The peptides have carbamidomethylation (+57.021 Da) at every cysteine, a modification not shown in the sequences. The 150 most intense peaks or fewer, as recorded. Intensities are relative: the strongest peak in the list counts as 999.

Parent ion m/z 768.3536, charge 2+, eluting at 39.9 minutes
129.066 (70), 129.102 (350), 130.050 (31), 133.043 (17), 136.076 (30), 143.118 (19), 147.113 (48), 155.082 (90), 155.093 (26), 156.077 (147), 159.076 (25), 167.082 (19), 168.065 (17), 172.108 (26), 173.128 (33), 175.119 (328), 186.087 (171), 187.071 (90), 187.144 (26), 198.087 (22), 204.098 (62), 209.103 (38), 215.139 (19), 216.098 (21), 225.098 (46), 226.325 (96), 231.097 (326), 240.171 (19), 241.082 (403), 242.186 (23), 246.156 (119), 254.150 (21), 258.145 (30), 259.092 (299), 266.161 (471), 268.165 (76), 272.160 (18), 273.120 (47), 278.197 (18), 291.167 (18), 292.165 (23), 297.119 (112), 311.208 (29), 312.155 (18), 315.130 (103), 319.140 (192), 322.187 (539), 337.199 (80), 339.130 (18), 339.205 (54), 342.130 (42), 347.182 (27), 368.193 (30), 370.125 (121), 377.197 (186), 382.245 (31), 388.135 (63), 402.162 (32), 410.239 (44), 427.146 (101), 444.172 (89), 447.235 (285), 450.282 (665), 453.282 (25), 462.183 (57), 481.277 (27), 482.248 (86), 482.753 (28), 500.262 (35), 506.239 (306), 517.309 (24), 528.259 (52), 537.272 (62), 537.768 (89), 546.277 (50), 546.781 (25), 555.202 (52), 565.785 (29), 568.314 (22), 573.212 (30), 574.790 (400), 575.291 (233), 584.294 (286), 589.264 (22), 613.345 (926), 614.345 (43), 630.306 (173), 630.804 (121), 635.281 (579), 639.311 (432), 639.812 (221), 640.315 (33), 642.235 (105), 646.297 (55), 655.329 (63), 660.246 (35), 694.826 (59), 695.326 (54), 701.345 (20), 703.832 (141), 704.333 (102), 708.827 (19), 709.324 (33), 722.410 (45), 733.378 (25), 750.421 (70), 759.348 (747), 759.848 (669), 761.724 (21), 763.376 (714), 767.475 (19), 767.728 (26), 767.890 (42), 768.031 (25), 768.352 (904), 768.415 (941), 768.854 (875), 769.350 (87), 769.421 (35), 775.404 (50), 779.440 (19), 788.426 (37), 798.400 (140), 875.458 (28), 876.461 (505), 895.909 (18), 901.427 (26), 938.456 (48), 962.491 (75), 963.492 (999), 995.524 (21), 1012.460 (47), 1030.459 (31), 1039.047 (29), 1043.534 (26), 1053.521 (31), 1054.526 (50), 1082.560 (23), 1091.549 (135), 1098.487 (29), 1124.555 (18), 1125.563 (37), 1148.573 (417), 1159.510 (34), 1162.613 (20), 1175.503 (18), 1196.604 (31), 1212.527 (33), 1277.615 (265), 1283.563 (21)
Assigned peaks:
- 175.12: y_1
- 246.16: y_2
- 377.20: y_3
- 506.24: y_4
- 635.28: y_5
- 763.38: y_6
- 876.46: y_7
- 963.49: y_8
- 482.25: y_8^2+
- 1091.55: y_9
- 546.28: y_9^2+
- 1148.57: y_10
- 574.79: y_10^2+
- 1277.62: y_11
- 639.31: y_11^2+
- 703.83: y_12^2+
- 259.09: b_2
- 388.14: b_3
- 573.21: b_5
- 660.25: b_6
- 901.43: b_8
- 1030.46: b_9
- 1159.51: b_10
- 537.27: y_9-H2O^2+
- 537.77: y_9-NH3^2+
- 565.79: y_10-H2O^2+
- 630.31: y_11-H2O^2+
- 694.83: y_12-H2O^2+
- 241.08: b_2-H2O
- 370.13: b_3-H2O
- 427.15: b_4-H2O
- 555.20: b_5-H2O
- 642.24: b_6-H2O
- 1012.46: b_9-H2O
- 231.10: a_2
- 759.35: p-H2O^2+
- 768.35: p^2+
- 159.08: internal-EG-CO
- 186.09: internal-GQ
- 187.07: internal-EG
- 198.09: internal-QS-H2O
- 216.10: internal-QS
- 242.19: internal-LK
- 258.15: internal-KE
- 273.12: internal-GQS
- 297.12: internal-EGQ-H2O
- 315.13: internal-EGQ
- 402.16: internal-EGQS
- 444.17: internal-EEGQ
- 482.75: y_8^2+ 13C
- 546.78: y_9^2+ 13C
- 575.29: y_10^2+ 13C
- 630.80: y_11-H2O^2+ 13C
- 639.81: y_11^2+ 13C
- 640.32: y_11^2+ 13C2
- 695.33: y_12-H2O^2+ 13C
- 704.33: y_12^2+ 13C
- 759.85: p-H2O^2+ 13C
- 768.85: p^2+ 13C
- 769.35: p^2+ 13C2
Putative peptide: EEEGQSLKEEMAR
How sure: high
Theoretical neutral mass: 1534.6933 Da | Error: -0.4 ppm | Share of listed intensity explained: 62% | Bonds covered: 12 of 12 | From protein: Glial fibrillary acidic protein (Gfap, P47819) | Species: Rattus norvegicus | Measured neutral mass: 1534.693 Da

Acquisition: The sample comes from Rattus norvegicus. Sample conditions: strain: Brown Norway; material: visual cortex. Digest: trypsin. Data acquired on Orbitrap Exploris 480.